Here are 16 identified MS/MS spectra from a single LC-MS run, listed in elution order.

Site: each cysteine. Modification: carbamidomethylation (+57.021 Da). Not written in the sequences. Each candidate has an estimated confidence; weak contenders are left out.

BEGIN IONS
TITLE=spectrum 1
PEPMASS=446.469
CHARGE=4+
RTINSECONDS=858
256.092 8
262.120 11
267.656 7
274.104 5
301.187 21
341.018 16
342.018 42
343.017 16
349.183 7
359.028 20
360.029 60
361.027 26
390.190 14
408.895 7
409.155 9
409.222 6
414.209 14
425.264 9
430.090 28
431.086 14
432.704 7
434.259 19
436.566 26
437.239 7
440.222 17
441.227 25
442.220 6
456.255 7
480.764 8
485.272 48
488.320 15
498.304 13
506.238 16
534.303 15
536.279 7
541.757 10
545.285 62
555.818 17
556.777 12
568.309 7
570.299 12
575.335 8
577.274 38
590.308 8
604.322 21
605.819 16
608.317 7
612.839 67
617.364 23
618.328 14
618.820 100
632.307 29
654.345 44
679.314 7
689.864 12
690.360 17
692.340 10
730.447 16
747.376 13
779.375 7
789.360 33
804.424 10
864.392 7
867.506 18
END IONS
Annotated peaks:
mz,ion
425.264,y3
570.299,y9²⁺
605.819,y10²⁺
654.345,y11²⁺
436.566,y11³⁺
689.864,y12²⁺
747.376,y13²⁺
262.120,a3
690.360,y12²⁺ M+1
Assignment: MGTDAPASNRIEDHIR 0.90
Monoisotopic mass: 1781.8479 Da | Bond coverage: 6 of 15 | Source protein: Uncharacterized protein (MXAN_6698, Q1CXQ8)
Probable second peptide in the scan: INDKHIETIVR (3+, m/z 446.59): y4 488.320, b5 608.317, y5 617.364, y6 730.447, y7 867.506

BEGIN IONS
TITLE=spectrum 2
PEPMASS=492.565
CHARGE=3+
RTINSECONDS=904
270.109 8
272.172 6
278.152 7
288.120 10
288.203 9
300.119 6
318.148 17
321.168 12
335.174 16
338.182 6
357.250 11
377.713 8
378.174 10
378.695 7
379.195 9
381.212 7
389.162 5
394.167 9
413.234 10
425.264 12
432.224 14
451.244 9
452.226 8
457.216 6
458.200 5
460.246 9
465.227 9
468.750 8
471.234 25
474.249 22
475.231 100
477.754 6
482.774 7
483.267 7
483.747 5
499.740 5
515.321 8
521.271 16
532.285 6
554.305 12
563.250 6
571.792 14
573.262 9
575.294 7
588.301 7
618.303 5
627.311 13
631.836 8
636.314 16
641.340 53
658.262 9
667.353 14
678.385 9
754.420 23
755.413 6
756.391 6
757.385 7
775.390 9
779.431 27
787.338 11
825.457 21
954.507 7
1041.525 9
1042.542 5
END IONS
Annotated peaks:
mz,ion
288.203,y2
425.264,y3
554.305,y4
641.340,y5
321.168,y5²⁺
754.420,y6
377.713,y6²⁺
825.457,y7
413.234,y7²⁺
954.507,y8
477.754,y8²⁺
1041.525,y9
521.271,y9²⁺
571.792,y10²⁺
636.314,y11²⁺
468.750,y8-H2O²⁺
627.311,y11-H2O²⁺
270.109,b3-CH4SO
471.234,prec-CH4SO³⁺
288.120,internal SEA
Assignment: GM(ox)ETSEALSEHIR 0.99
Monoisotopic mass: 1474.6722 Da | Bond coverage: 10 of 12 | Source protein: Sigma 54 modulation protein (MXAN_0457, Q1DF46)

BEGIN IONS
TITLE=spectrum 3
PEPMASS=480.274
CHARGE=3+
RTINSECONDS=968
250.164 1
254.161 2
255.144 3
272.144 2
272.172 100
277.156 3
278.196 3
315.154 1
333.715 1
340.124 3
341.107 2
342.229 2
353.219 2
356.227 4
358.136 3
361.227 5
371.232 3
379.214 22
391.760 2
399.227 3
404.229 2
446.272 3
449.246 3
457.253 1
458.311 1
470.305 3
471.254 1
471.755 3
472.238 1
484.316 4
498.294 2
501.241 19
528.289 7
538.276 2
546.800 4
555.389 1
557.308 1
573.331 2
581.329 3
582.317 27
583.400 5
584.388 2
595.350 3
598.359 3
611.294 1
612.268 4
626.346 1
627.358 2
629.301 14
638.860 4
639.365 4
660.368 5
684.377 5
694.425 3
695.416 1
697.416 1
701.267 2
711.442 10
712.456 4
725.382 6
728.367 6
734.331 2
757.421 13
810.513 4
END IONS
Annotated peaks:
mz,ion
272.172,y2
501.241,y5
629.301,y6
315.154,y6²⁺
728.367,y7
371.232,b3
484.316,b4
711.442,b6
356.227,b6²⁺
810.513,b7
498.294,b9²⁺
254.161,y2-H2O
255.144,y2-NH3
611.294,y6-H2O
612.268,y6-NH3
353.219,b3-H2O
694.425,b6-NH3
358.136,internal QGGD
Assignment: LKEIVQVQGGDPR 0.99
Monoisotopic mass: 1437.7940 Da | Bond coverage: 7 of 12 | Source protein: thymidine phosphorylase (pdp, Q1D0H5)

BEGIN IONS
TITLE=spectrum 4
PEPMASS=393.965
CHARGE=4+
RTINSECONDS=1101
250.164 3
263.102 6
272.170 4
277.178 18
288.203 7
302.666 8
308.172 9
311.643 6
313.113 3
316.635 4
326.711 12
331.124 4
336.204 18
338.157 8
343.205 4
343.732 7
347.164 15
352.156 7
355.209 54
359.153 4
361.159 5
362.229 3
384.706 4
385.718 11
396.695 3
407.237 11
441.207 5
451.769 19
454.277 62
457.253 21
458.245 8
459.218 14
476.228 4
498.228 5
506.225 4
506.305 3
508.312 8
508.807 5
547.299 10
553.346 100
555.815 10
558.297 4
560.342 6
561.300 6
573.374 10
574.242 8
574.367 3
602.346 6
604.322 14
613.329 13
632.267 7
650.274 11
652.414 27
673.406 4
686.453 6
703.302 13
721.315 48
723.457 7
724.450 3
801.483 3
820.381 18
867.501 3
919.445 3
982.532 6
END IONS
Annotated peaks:
mz,ion
355.209,y3
454.277,y4
553.346,y5
277.178,y5²⁺
652.414,y6
326.711,y6²⁺
723.457,y7
362.229,y7²⁺
867.501,y9
982.532,y10
555.815,y11²⁺
613.329,y12²⁺
458.245,y13³⁺
547.299,y11-NH3²⁺
604.322,y12-H2O²⁺
263.102,internal FD
308.172,internal VHA
331.124,internal DGSA
336.204,internal VVH
359.153,internal DKD
407.237,internal VVHA
506.225,internal FDKD
Assignment: SLFDKDGSAVVVHAK 0.99
Monoisotopic mass: 1571.8308 Da | Bond coverage: 10 of 14 | Source protein: Superoxide dismutase [Cu-Zn] (sodC, Q1D024)

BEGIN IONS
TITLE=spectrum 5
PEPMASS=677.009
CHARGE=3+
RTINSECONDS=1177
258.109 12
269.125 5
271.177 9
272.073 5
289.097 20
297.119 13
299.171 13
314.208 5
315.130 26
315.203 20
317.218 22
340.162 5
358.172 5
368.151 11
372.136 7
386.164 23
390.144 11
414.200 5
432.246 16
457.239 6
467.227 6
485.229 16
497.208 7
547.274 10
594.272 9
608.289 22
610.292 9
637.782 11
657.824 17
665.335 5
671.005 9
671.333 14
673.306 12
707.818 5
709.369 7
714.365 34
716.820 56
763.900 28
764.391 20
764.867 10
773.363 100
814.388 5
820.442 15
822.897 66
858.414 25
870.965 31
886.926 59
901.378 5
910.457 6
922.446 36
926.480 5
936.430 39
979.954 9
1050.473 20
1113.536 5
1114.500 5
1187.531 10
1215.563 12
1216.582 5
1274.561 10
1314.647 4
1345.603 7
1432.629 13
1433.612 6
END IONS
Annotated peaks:
mz,ion
315.203,y3
1215.563,y13
608.289,y13²⁺
1314.647,y14
657.824,y14²⁺
714.365,y15²⁺
763.900,y16²⁺
820.442,y17²⁺
870.965,y18²⁺
289.097,b2
390.144,b3
926.480,y19-NH3²⁺
272.073,b2-NH3
372.136,b3-H2O
671.005,prec-H2O³⁺
671.333,prec-NH3³⁺
314.208,internal TLV
Assignment: CQTLVLVGGGASDANRDPAK 0.90
Monoisotopic mass: 2028.0058 Da | Bond coverage: 7 of 19 | Source protein: FIST domain protein (MXAN_0734, Q1DEC3)

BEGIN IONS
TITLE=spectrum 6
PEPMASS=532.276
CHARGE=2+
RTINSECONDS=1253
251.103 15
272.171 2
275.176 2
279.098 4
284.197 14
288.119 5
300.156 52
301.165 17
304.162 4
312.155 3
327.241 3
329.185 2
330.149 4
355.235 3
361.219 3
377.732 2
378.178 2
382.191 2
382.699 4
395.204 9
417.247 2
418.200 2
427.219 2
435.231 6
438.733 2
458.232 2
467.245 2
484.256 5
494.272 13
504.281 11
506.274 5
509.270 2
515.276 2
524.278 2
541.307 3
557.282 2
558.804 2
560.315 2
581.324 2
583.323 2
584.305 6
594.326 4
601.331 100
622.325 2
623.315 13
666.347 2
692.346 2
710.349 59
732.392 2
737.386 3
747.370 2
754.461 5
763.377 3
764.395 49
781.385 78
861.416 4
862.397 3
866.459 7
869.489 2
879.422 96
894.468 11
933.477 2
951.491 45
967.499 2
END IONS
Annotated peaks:
mz,ion
304.162,y2
417.247,y3
504.281,y4
601.331,y5
764.395,y6
382.699,y6²⁺
879.422,y7
300.156,b3
583.323,y5-H2O
584.305,y5-NH3
747.370,y6-NH3
861.416,y7-H2O
862.397,y7-NH3
251.103,internal DY-CO
279.098,internal DY
427.219,internal PSLE
Assignment: AIDYPSLER 0.99
Monoisotopic mass: 1062.5346 Da | Bond coverage: 6 of 8 | Source protein: Adventurous gliding motility protein AglT (aglT, Q1D2U6)

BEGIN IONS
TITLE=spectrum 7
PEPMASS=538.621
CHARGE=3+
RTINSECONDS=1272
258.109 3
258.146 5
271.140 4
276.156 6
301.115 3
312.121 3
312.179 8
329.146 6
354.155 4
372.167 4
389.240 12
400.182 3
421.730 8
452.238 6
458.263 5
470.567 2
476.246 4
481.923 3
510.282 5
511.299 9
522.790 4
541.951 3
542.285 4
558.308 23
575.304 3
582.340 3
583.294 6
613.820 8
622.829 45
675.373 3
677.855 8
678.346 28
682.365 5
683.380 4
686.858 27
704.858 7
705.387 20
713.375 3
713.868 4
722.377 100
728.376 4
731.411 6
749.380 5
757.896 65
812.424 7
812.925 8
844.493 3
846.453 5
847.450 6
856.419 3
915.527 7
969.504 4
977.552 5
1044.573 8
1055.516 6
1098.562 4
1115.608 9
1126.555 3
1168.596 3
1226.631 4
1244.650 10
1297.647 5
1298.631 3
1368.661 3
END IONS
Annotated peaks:
mz,ion
276.156,y2
389.240,y3
575.304,y5
731.411,y6
844.493,y7
915.527,y8
458.263,y8²⁺
1044.573,y9
522.790,y9²⁺
1115.608,y10
558.308,y10²⁺
1244.650,y11
622.829,y11²⁺
686.858,y12²⁺
722.377,y13²⁺
481.923,y13³⁺
757.896,y14²⁺
258.146,y2-H2O
1226.631,y11-H2O
613.820,y11-H2O²⁺
677.855,y12-H2O²⁺
678.346,y12-NH3²⁺
713.375,y13-H2O²⁺
713.868,y13-NH3²⁺
749.380,y14-NH3²⁺
258.109,internal QE
271.140,internal AAQ
329.146,internal AQE
400.182,internal AAQE
Assignment: VAAQEAEALRADLEK 0.99
Monoisotopic mass: 1612.8420 Da | Bond coverage: 12 of 14 | Source protein: Endonuclease MutS2 (mutS2, Q1D4Q8)

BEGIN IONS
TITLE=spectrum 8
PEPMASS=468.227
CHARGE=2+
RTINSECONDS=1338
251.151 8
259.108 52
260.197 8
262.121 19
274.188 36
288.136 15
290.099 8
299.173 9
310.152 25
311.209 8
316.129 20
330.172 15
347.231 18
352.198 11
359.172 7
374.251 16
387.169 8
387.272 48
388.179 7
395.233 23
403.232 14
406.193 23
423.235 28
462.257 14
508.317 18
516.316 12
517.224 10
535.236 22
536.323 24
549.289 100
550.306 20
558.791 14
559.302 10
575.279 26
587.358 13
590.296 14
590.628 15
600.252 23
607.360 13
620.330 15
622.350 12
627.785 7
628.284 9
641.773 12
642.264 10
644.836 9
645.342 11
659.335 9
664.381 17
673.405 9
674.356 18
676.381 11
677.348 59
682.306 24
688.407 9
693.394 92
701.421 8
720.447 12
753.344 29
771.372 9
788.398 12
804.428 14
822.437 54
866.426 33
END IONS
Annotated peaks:
mz,ion
260.197,y2
347.231,y3
462.257,y4
549.289,y5
620.330,y6
677.348,y7
259.108,b2
316.129,b3
387.169,b4
659.335,y7-H2O
330.172,y7-H2O²⁺
288.136,a3
359.172,a4
290.099,internal SDS
Assignment: (pyro)-QFGASDSLK 0.99
Monoisotopic mass: 934.4396 Da | Bond coverage: 6 of 8 | Source protein: Ribosome hibernation promoting factor (yfiA, Q1DDE8)
Probable second peptide in the scan: IATHILAFEGDSK (3+, m/z 467.92): y4 406.193, b4 423.235, y5 535.236, b5 536.323, y6 682.306, b7 720.447, y7 753.344, y8 866.426

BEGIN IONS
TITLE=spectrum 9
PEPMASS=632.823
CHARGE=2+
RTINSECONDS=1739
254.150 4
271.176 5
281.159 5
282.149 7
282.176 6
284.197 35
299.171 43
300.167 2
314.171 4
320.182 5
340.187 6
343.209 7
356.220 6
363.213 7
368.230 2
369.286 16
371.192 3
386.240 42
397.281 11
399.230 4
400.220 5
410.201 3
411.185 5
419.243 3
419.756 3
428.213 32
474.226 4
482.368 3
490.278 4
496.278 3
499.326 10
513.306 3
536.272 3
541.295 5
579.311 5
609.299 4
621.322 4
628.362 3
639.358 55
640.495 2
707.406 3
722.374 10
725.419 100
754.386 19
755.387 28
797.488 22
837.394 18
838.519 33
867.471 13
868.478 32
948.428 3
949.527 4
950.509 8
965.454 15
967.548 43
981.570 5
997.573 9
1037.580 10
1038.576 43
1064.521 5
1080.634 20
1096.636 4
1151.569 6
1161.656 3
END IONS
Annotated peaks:
mz,ion
419.243,y3
490.278,y4
621.322,y5
722.374,y6
837.394,y7
965.454,y8
1064.521,y9
1151.569,y10
410.201,y7-H2O²⁺
948.428,y8-NH3
474.226,y8-H2O²⁺
Assignment: LSVQDTMALMR 0.90
Monoisotopic mass: 1263.6315 Da | Bond coverage: 8 of 10 | Source protein: Dipeptidase (MXAN_6589, Q1CY13)
Probable second peptide in the scan: LLGLIDPQAPAR (2+, m/z 632.38): b3 284.197, y3 343.209, b4 397.281, y6 639.358, y7 754.386, y8 867.471

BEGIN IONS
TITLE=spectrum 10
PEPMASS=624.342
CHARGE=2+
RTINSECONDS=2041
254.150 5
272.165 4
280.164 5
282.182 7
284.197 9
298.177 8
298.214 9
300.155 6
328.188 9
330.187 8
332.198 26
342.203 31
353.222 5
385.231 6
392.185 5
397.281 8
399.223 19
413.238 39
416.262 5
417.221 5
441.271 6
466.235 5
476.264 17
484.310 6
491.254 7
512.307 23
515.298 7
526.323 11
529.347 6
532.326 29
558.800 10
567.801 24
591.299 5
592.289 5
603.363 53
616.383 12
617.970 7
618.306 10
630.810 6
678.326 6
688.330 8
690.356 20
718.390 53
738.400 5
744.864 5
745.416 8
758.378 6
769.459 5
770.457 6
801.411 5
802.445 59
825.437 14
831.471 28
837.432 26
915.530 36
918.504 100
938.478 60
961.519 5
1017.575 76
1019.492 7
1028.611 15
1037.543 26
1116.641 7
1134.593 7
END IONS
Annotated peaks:
mz,ion
532.326,y4
603.363,y5
718.390,y6
831.471,y7
918.504,y8
1017.575,y9
1116.641,y10
330.187,b3
417.221,b4
515.298,y4-NH3
282.182,internal APL
300.155,internal LDA
Assignment: MVVSLDAPLFR 0.99
Monoisotopic mass: 1246.6744 Da | Bond coverage: 7 of 10 | Source protein: 3-dehydroquinate synthase (MXAN_3521, Q1D6K8)
Probable second peptide in the scan: AFLLGESLGLAR (2+, m/z 623.86): b3 332.198, y4 416.262, y5 529.347, y6 616.383, y8 802.445, y9 915.530, y10 1028.611

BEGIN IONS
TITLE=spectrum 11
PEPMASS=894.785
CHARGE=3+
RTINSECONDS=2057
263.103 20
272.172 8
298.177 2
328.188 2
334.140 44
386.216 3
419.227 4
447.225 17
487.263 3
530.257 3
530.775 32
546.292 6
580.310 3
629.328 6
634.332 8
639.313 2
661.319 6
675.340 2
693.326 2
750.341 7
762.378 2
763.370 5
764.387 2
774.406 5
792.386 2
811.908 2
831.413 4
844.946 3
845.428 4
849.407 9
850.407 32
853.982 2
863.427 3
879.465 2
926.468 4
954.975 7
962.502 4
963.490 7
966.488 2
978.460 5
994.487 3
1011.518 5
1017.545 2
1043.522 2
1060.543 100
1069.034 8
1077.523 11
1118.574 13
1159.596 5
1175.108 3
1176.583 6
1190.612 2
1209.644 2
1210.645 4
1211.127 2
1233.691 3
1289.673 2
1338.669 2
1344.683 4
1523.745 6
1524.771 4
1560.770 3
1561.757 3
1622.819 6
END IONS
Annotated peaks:
mz,ion
272.172,y2
386.216,y3
487.263,y4
634.332,y5
763.370,y6
850.407,y7
963.490,y8
1060.543,y9
530.775,y9²⁺
580.310,y10²⁺
1344.683,y12
1560.770,y14
844.946,y15²⁺
926.468,y16²⁺
954.975,y17²⁺
1011.518,y18²⁺
1069.034,y19²⁺
1118.574,y20²⁺
1175.108,y21²⁺
263.103,b2
334.140,b3
447.225,b4
546.292,b5
661.319,b6
774.406,b7
994.487,b9
1338.669,b12
1523.745,b14
762.378,b14²⁺
1622.819,b15
811.908,b15²⁺
1043.522,y9-NH3
419.227,a4
966.488,a9
298.177,internal PIS
328.188,internal IVD
675.340,internal PISEFT
Assignment: DFAIVDIGYKSEGQVPISEFTNPR 0.99
Monoisotopic mass: 2681.3337 Da | Bond coverage: 19 of 23 | Source protein: Small ribosomal subunit protein bS1 (rpsA, Q1D5U8)

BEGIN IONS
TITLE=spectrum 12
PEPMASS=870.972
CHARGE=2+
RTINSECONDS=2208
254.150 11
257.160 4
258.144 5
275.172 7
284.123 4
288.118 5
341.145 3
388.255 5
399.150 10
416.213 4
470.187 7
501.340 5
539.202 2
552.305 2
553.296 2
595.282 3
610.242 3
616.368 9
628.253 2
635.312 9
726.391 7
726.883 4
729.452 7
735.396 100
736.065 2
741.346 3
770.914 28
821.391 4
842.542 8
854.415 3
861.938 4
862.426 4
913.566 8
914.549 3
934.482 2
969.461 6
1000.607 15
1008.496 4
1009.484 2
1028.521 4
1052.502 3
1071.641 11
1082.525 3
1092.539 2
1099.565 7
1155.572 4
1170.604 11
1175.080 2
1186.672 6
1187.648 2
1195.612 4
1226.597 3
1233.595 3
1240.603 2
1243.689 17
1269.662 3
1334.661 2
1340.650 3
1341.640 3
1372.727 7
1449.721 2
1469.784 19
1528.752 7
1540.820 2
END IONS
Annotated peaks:
mz,ion
275.172,y2
388.255,y3
501.340,y4
616.368,y5
729.452,y6
842.542,y7
913.566,y8
1000.607,y9
1071.641,y10
1186.672,y11
1243.689,y12
1372.727,y13
1469.784,y14
735.396,y14²⁺
1540.820,y15
770.914,y15²⁺
741.346,b8
1240.603,b13
257.160,y2-H2O
258.144,y2-NH3
726.391,y14-H2O²⁺
726.883,y14-NH3²⁺
254.150,b3-H2O
284.123,internal PEG
399.150,internal PEGD
470.187,internal PEGDA
Assignment: ISAPEGDASALLDLIQK 0.99
Monoisotopic mass: 1739.9305 Da | Bond coverage: 14 of 16 | Source protein: DNA-directed DNA polymerase (holA, Q1D8K5)

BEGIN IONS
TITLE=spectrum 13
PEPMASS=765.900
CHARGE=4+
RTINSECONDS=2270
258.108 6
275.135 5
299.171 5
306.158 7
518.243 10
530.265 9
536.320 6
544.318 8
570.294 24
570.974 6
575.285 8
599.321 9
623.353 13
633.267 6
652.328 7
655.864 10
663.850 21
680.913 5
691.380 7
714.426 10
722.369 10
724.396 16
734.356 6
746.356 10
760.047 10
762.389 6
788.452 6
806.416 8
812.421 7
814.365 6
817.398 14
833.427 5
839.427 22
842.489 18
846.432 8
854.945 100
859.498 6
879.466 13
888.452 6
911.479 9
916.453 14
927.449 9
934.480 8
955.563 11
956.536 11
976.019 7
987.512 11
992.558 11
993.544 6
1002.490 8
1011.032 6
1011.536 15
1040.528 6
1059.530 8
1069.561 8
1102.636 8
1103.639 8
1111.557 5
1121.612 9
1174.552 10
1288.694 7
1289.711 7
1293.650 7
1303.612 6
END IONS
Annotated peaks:
mz,ion
1002.490,y9
663.850,y12²⁺
806.416,y15²⁺
854.945,y16²⁺
570.294,y16³⁺
911.479,y17²⁺
1011.032,y19²⁺
814.365,b8
927.449,b9
1040.528,b10
1111.557,b11
846.432,y16-NH3²⁺
Assignment: DIAEANAELLAQLPGIDPARIPSMQEAAR 0.90
Monoisotopic mass: 3059.5710 Da | Bond coverage: 9 of 28 | Source protein: Transcription termination/antitermination protein NusA (nusA, Q1DAM8)
Probable second peptide in the scan: AILAHPEFIEGDYDTSFLTR (3+, m/z 765.71): y4 536.320, y5 623.353, y6 724.396, y7 839.427, b8 879.466, b9 992.558, b12 1293.650

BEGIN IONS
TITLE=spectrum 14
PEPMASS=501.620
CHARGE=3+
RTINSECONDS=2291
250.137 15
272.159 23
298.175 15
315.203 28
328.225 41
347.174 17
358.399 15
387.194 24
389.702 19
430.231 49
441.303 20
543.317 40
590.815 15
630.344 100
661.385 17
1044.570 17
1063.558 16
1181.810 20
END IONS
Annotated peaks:
mz,ion
315.203,y3
430.231,y4
543.317,y5
272.159,y5²⁺
630.344,y6
328.225,b3
441.303,b4
298.175,y3-NH3
Assignment: TLIILDGFSLDAPK 0.90
Monoisotopic mass: 1501.8392 Da | Bond coverage: 6 of 13 | Source protein: Large ribosomal subunit protein uL4 (rplD, Q1D774)

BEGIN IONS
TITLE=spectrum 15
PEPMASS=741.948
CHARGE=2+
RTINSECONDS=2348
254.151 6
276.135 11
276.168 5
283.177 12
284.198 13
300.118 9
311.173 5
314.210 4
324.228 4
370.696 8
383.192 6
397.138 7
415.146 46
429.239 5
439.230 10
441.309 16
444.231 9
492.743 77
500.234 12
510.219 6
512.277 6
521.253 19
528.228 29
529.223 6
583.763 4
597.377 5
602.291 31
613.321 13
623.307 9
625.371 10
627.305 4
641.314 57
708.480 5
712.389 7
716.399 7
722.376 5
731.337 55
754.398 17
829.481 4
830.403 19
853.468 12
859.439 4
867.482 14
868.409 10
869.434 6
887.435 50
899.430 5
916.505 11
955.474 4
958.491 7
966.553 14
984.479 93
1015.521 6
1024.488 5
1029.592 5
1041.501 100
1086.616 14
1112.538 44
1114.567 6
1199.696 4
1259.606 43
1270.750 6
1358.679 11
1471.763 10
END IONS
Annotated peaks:
mz,ion
716.399,y6
829.481,y7
916.505,y8
1029.592,y9
1086.616,y10
1199.696,y11
1270.750,y12
284.198,b3
Assignment: VLALGLSLAELEVR 0.90
Monoisotopic mass: 1481.8817 Da | Bond coverage: 7 of 13 | Source protein: Phosphoenolpyruvate carboxylase (ppc, Q1D3N4)
Probable second peptide in the scan: LLPDSDILVFAGPGVEYYTR (3+, m/z 742.39): y2 276.168, b3 324.228, y3 439.230, y4 602.291, b6 641.314, y5 731.337, b7 754.398, y6 830.403, b8 867.482, b9 966.553, y8 984.479, y9 1041.501, y10 1112.538, y11 1259.606, y12 1358.679, y13 1471.763

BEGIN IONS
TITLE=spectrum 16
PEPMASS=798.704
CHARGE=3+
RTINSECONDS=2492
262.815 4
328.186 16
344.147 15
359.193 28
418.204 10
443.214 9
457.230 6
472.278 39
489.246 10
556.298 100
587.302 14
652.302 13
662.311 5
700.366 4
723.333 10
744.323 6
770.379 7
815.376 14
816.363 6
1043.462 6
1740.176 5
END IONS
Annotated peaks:
mz,ion
418.204,y4
489.246,y5
652.302,y6
815.376,y7
1043.462,y9
723.333,b6
Assignment: DPYSFLPTLGEMDLYYAGEGR 0.90
Monoisotopic mass: 2393.0886 Da | Bond coverage: 6 of 20 | Source protein: 1,4-alpha-glucan branching enzyme GlgB (glgB, Q1D654)

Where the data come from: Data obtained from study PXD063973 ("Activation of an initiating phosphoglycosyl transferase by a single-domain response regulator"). Sample from Myxococcus xanthus DK 1622. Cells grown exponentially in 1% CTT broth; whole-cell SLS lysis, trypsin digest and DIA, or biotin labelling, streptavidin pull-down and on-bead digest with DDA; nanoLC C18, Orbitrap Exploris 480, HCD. Sample details: strain: DK1622 background; material: cells. Digestion was done with trypsin. Which instrument and fragmentation? Orbitrap Exploris 480 and HCD.